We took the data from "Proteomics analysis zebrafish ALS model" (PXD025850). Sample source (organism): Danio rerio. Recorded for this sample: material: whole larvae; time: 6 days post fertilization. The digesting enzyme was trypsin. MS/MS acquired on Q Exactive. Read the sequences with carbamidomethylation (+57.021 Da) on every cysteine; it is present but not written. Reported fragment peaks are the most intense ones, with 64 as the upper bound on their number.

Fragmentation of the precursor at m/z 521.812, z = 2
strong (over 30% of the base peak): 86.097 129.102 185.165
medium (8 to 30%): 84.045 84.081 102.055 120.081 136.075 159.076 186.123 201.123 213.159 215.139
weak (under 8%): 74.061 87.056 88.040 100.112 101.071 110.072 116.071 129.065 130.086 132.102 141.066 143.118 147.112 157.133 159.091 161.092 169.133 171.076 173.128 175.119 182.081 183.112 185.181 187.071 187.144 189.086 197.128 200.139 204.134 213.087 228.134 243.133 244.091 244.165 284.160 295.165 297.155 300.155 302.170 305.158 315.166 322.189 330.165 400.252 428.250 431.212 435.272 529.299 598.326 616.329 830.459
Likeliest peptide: IVTSLEGKPV
P(correct): 0.90
Modified residues: none
Calculated monoisotopic mass: 1041.6070 Da
Protein match: Cfl1 protein (cfl1l, Q7ZWD8)
Taxon: Danio rerio
Neutral mass: 1041.609 Da
Stretches of unproven order: I1-V2, T3-L5, G7-K8, P9-V10
What each peak is: 215.139 y2 | 400.252 y4 | 529.299 y5 | 830.459 y8 | 213.159 b2 | 197.128 y2-H2O | 185.165 a2 | 284.160 int TSL-H2O | 297.155 int EGK-H2O | 300.155 int LEG | 302.170 int TSL | 315.166 int EGK | 330.165 int SLE | 428.250 int LEGK | 431.212 int TSLE | 74.061 Imm-T | 84.045 Imm-E-H2O | 84.081 Imm-K-NH3 | 86.097 Imm-L/I | 102.055 Imm-E